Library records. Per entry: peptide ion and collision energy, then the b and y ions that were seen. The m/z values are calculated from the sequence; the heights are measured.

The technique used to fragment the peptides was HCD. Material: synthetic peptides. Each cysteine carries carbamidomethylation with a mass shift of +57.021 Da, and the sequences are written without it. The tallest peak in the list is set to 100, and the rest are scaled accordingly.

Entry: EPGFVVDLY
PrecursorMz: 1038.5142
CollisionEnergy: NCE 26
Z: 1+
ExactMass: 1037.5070
MZ,I,Annotation
295.165,6,y2
410.192,6,y3
431.193,19,b4
509.261,9,y4
530.261,78,b5
608.329,9,y5
629.329,72,b6
744.356,47,b7
812.419,6,y7
857.440,100,b8
909.472,9,y8
//

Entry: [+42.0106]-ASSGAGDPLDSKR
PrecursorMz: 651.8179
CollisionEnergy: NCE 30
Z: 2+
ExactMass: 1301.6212
MZ,I,Annotation
175.119,12,y1
201.087,12,b2
288.119,3,b3
303.214,3,y2
345.140,26,b4
358.208,22,y6++
390.246,23,y3
415.722,2,y7++
416.178,10,b5
444.233,6,y8++
473.199,2,b6
479.751,7,y9++
505.273,8,y4
508.262,10,y10++
551.778,13,y11++
595.294,13,y12++
618.357,4,y5
715.410,100,y6
830.437,7,y7
887.458,27,y8
958.495,9,y9
1015.517,16,y10
1102.549,5,y11
1189.581,1,y12
//

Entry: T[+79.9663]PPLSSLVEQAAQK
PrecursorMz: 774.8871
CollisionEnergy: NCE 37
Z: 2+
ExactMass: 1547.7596
MZ,I,Annotation
147.113,52,y1
275.171,32,y2
346.208,46,y3
417.246,53,y4
545.304,41,y5
635.854,11,y12++
674.347,61,y6
684.380,87,y13++
773.415,58,y7
886.499,30,y8
973.531,39,y9
1060.563,89,y10
1173.647,67,y11
1270.700,100,y12
//

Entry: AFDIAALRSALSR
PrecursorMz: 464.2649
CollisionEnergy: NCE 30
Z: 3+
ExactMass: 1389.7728
MZ,I,Annotation
175.119,4,y1
219.113,7,b2
334.140,8,b3
401.748,1,y7++
437.267,6,y8++
472.785,27,y9++
529.327,29,y10++
533.304,2,y5
586.841,100,y11++
660.375,11,y12++
//

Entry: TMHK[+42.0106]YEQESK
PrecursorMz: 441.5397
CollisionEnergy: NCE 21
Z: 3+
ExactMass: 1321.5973
MZ,I,Annotation
147.113,32,y1
233.095,6,b2
234.145,56,y2
270.634,16,b4++
352.165,25,b5++
363.187,22,y3
370.154,12,b3
392.180,7,y6++
416.687,34,b6++
477.232,18,y7++
480.716,14,b7++
491.246,66,y4
540.260,16,b4
545.237,7,b8++
545.762,94,y8++
611.282,100,y9++
620.289,47,y5
703.323,24,b5
783.352,14,y6
832.366,13,b6
//

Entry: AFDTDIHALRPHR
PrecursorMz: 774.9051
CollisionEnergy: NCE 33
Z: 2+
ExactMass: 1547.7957
MZ,I,Annotation
175.119,46,y1
219.113,5,b2
334.140,7,b3
409.231,27,y3
443.760,12,y7++
500.302,100,y8++
550.214,10,b5
557.815,5,y9++
565.332,2,y4
608.339,75,y10++
663.298,3,b6
665.852,6,y11++
678.416,3,y5
687.849,3,b12++
739.387,3,y12++
749.453,3,y6
800.357,8,b7
871.394,6,b8
886.512,5,y7
984.479,6,b9
1140.580,12,b10
1330.698,4,y11
1374.691,20,b12
//

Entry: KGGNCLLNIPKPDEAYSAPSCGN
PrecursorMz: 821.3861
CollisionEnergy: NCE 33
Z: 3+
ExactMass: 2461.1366
MZ,I,Annotation
133.061,18,y1
186.124,1,b2
190.082,16,y2
350.113,42,y3
357.188,2,b4
429.219,2,b8++
437.145,12,y4
534.198,100,y5
605.235,11,y6
630.303,8,b6
704.374,4,b13++
743.387,15,b7
768.896,4,b14++
803.364,2,y15++
857.430,19,b8
885.946,3,b16++
964.980,8,b18++
970.514,46,b9
1067.567,3,b10
1195.662,3,b11
//

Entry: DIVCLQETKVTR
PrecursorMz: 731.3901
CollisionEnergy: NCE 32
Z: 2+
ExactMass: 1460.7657
MZ,I,Annotation
175.119,19,y1
229.118,100,b2
276.167,16,y2
328.187,35,b3
375.235,16,y3
431.243,4,y7++
487.785,13,y8++
488.217,19,b4
503.330,12,y4
567.800,68,y9++
601.301,5,b5
604.378,33,y5
617.335,71,y10++
673.877,9,y11++
729.360,2,b6
733.420,46,y6
858.403,1,b7
861.479,91,y7
974.563,62,y8
1134.594,88,y9
1186.614,2,b10
1233.662,25,y10
//

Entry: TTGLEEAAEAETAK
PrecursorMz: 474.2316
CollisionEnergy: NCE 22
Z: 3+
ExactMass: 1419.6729
MZ,I,Annotation
147.113,23,y1
203.103,41,b2
360.182,16,y7++
448.240,16,y4
502.251,42,b5
519.277,59,y5
631.293,88,b6
648.320,72,y6
702.330,100,b7
773.368,42,b8
//

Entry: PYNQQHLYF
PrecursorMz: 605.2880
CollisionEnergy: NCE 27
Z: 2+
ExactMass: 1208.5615
MZ,I,Annotation
166.086,38,y1
261.123,19,b2
329.150,63,y2
375.166,18,b3
384.675,81,b6++
441.217,100,b7++
522.749,44,b8++
579.293,17,y4
768.342,67,b6
881.426,62,b7
949.453,54,y7
1044.490,11,b8
1112.516,30,y8
//

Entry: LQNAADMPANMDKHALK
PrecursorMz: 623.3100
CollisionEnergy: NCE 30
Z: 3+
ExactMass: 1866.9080
MZ,I,Annotation
147.113,31,y1
242.150,99,b2
356.193,24,b3
562.798,100,y10++
596.388,21,y5
628.318,58,y11++
685.831,30,y12++
711.415,14,y6
721.350,54,y13++
756.869,29,y14++
813.890,82,y15++
842.455,25,y7
956.498,30,y8
1027.535,17,y9
1124.588,86,y10
1255.629,10,y11
//